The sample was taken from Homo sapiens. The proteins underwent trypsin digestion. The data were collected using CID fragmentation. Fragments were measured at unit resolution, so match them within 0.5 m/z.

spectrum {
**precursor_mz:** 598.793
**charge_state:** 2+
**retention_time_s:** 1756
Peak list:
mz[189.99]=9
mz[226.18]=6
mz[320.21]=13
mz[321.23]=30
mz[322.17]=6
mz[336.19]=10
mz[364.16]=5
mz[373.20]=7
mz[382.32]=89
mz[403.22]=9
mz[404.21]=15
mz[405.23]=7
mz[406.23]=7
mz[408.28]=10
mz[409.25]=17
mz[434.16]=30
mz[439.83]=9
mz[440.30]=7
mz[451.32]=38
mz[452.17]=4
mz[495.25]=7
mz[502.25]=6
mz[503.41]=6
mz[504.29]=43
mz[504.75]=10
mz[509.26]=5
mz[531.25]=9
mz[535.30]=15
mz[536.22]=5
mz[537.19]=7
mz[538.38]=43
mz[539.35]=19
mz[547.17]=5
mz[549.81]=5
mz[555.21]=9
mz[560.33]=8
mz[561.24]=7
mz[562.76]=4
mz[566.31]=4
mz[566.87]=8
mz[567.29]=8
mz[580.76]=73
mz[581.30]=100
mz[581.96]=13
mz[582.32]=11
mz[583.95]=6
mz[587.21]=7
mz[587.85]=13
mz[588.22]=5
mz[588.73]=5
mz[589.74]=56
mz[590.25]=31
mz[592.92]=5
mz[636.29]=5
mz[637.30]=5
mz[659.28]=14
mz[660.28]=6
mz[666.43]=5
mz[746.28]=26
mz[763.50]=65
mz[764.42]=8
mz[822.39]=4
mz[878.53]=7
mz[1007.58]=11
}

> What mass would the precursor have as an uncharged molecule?
1195.571 Da, i.e. (m/z − 1.00728) × 2.

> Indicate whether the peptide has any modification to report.
Yes, the peptide carries acetylation on the N-terminus, oxidation on M1 and a TMTpro tag on K7.

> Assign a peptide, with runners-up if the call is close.
(ac)-M(ox)EDPQSK(tmtpro) (confidence 99%)

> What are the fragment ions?
189.99 (b1), 382.32 (y4(2+)), 434.16 (b3), 439.83 (y5(2+)), 451.32 (y1), 452.17 (y1 M+1), 504.29 (y6(2+)), 531.25 (b4), 538.38 (y2), 539.35 (y2 M+1), 589.74 (p-18(2+)), 659.28 (b5), 660.28 (b5 M+1), 666.43 (y3), 746.28 (b6), 763.50 (y4), 764.42 (y4 M+1), 878.53 (y5), 1007.58 (y6)

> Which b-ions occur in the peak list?
b1, b3, b4, b5 and b6.

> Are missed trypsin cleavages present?
Missed cleavages: none.

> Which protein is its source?
3'-5' exoribonuclease 1 (ERI1, Q8IV48), residues 1 to 7.

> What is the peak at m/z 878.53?
The peak at m/z 878.53 is assigned to y5, which represents the last 5 residues (DPQSK), charge 1+.